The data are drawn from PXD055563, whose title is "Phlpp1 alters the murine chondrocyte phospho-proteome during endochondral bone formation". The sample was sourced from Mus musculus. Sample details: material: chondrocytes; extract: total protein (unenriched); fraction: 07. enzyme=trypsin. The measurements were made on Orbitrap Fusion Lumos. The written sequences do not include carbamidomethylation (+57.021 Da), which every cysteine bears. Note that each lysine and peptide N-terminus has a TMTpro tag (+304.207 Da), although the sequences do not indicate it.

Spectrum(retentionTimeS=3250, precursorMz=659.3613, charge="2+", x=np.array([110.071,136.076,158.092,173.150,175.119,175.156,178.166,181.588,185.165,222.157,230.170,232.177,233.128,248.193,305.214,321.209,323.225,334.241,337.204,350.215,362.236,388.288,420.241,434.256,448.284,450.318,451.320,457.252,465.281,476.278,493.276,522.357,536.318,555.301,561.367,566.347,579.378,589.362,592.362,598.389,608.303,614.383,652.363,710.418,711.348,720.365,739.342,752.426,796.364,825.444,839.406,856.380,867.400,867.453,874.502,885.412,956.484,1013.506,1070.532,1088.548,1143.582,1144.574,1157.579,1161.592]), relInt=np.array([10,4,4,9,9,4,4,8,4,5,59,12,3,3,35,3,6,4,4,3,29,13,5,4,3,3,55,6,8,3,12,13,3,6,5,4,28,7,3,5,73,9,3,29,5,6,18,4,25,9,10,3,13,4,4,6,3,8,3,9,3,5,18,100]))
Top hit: GMDMGAK
P(correct): 99%
Chemical formula: C43[13C]14H98N10[15N]4O16S2; Precursor mass error: +0.2 ppm; Backbone bonds with an ion: 6 of 6; From protein: Prolow-density lipoprotein receptor-related protein 1 (Lrp1, Q91ZX7); Protein positions: 541-547; Protein's organism: Mus musculus; Precursor neutral mass: 1316.708 Da
Peak identities:
mz,ion
451.320,y1
522.357,y2
579.378,y3
710.418,y4
825.444,y5
956.484,y6
362.236,b1
493.276,b2
608.303,b3
739.342,b4
796.364,b5
867.400,b6
561.367,y3-H2O
334.241,a1
465.281,a2
711.348,a4
839.406,a6
305.214,cleaved tag